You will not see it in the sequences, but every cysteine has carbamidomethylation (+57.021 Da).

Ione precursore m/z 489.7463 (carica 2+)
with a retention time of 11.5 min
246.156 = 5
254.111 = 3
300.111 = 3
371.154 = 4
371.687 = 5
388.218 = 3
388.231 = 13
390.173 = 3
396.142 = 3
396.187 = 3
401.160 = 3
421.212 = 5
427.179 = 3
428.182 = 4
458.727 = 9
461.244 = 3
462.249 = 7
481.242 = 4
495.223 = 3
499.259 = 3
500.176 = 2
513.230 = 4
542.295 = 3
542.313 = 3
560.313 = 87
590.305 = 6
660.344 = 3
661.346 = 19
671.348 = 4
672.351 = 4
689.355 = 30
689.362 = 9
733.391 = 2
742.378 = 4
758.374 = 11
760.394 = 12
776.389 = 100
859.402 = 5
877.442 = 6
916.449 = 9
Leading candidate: TTSEATAAAR (almost certain)
Modified residues: none
Chemical formula: C38H67N13O17
Theoretical neutral mass: 977.4778 Da
Error: +0.3 ppm
Intensity explained: 63%
Bond coverage: 6 of 9
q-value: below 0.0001
Protein: Chromosome partition protein Smc (smc, B8GZ28)
Protein positions: 247-256
Neutral mass: 977.478 Da
Fragment matches: 776.389: y8 | 560.313: y6 | 689.355: y7 | 388.231: y4 | 758.374: y8-H2O | 877.442: y9 | 246.156: y2 | 671.348: y7-H2O | 542.313: y6-H2O | 401.160: b4-H2O

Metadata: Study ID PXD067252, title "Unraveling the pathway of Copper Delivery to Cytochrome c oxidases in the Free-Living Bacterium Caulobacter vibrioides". The sample comes from Caulobacter vibrioides NA1000. Proteins were cut into peptides with trypsin. Mass spectrometer used: timsTOF Pro.